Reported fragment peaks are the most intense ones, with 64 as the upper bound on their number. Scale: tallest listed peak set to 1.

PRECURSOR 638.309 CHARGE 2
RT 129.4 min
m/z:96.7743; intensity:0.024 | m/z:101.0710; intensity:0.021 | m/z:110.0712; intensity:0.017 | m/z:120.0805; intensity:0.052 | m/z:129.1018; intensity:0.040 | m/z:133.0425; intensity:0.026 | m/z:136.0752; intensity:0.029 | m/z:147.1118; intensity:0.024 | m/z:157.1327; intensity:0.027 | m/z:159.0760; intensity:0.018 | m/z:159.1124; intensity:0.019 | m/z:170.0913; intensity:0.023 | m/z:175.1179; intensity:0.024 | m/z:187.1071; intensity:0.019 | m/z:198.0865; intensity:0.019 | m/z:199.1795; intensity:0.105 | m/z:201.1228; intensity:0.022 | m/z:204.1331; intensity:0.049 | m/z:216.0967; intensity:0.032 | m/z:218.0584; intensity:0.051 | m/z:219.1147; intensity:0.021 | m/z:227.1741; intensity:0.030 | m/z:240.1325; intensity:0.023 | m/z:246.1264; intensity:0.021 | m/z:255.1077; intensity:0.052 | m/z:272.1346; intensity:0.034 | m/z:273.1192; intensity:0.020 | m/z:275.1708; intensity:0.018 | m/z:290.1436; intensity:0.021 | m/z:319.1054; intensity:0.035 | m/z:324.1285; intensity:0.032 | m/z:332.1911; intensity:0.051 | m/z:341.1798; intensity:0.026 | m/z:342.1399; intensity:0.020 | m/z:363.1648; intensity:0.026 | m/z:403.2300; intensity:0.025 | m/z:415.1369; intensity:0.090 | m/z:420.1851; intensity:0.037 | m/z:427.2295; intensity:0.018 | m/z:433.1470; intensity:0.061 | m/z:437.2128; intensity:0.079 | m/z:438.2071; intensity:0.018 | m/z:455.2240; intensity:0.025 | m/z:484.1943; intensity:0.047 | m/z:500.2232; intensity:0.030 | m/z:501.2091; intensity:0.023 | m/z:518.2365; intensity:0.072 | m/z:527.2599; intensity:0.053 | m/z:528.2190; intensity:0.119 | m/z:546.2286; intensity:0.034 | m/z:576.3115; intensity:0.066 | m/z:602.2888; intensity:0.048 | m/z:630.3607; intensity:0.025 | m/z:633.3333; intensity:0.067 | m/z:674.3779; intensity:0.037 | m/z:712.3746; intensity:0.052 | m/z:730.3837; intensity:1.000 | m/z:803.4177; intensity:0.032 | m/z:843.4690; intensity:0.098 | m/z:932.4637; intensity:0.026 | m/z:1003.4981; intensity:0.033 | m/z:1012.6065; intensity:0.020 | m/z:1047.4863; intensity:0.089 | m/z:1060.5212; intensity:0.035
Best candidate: GGTGC[+57.0215]IPGPFGAGK (99%)
Chemical formula: C55H86N16O17S
Calculated monoisotopic mass: 1274.6078 Da
Explained intensity: 65%
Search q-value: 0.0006
Observed mass: 1274.603 Da
Order not fixed by the main ion series: G1-T3, P9-F10
Peaks accounted for:
m/z:96.7743; intensity:0.024; id:? | m/z:101.0710; intensity:0.021; id:? | m/z:110.0712; intensity:0.017; id:? | m/z:120.0805; intensity:0.052; id:F immonium | m/z:129.1018; intensity:0.040; id:y1-H2O | m/z:133.0425; intensity:0.026; id:C(cam) immonium | m/z:136.0752; intensity:0.029; id:? | m/z:147.1118; intensity:0.024; id:y1 | m/z:157.1327; intensity:0.027; id:? | m/z:159.0760; intensity:0.018; id:int GT | m/z:159.1124; intensity:0.019; id:? | m/z:170.0913; intensity:0.023; id:? | m/z:175.1179; intensity:0.024; id:? | m/z:187.1071; intensity:0.019; id:y2-NH3 | m/z:198.0865; intensity:0.019; id:b3-H2O | m/z:199.1795; intensity:0.105; id:? | m/z:201.1228; intensity:0.022; id:? | m/z:204.1331; intensity:0.049; id:y2 | m/z:216.0967; intensity:0.032; id:b3 | m/z:218.0584; intensity:0.051; id:int GC[+57.0215] | m/z:219.1147; intensity:0.021; id:? | m/z:227.1741; intensity:0.030; id:? | m/z:240.1325; intensity:0.023; id:? | m/z:246.1264; intensity:0.021; id:? | m/z:255.1077; intensity:0.052; id:b4-H2O | m/z:272.1346; intensity:0.034; id:? | m/z:273.1192; intensity:0.020; id:b4 | m/z:275.1708; intensity:0.018; id:y3 | m/z:290.1436; intensity:0.021; id:? | m/z:319.1054; intensity:0.035; id:int TGC[+57.0215] | m/z:324.1285; intensity:0.032; id:? | m/z:332.1911; intensity:0.051; id:y4 | m/z:341.1798; intensity:0.026; id:? | m/z:342.1399; intensity:0.020; id:? | m/z:363.1648; intensity:0.026; id:? | m/z:403.2300; intensity:0.025; id:? | m/z:415.1369; intensity:0.090; id:b5-H2O | m/z:420.1851; intensity:0.037; id:? | m/z:427.2295; intensity:0.018; id:? | m/z:433.1470; intensity:0.061; id:b5 | m/z:437.2128; intensity:0.079; id:? | m/z:438.2071; intensity:0.018; id:? | m/z:455.2240; intensity:0.025; id:? | m/z:484.1943; intensity:0.047; id:? | m/z:500.2232; intensity:0.030; id:? | m/z:501.2091; intensity:0.023; id:? | m/z:518.2365; intensity:0.072; id:a6 | m/z:527.2599; intensity:0.053; id:int PGPFGA | m/z:528.2190; intensity:0.119; id:b6-H2O | m/z:546.2286; intensity:0.034; id:b6 | m/z:576.3115; intensity:0.066; id:y6 | m/z:602.2888; intensity:0.048; id:? | m/z:630.3607; intensity:0.025; id:? | m/z:633.3333; intensity:0.067; id:y7 | m/z:674.3779; intensity:0.037; id:? | m/z:712.3746; intensity:0.052; id:? | m/z:730.3837; intensity:1.000; id:y8 | m/z:803.4177; intensity:0.032; id:? | m/z:843.4690; intensity:0.098; id:y9 | m/z:932.4637; intensity:0.026; id:? | m/z:1003.4981; intensity:0.033; id:y10 | m/z:1012.6065; intensity:0.020; id:? | m/z:1047.4863; intensity:0.089; id:? | m/z:1060.5212; intensity:0.035; id:y11

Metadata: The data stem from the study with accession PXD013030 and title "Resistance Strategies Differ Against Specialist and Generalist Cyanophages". Conditions of this sample: organism: Synechococcus; treatment: cyanophage infection. Proteolysis: trypsin. Run on Q Exactive, fragmented with HCD.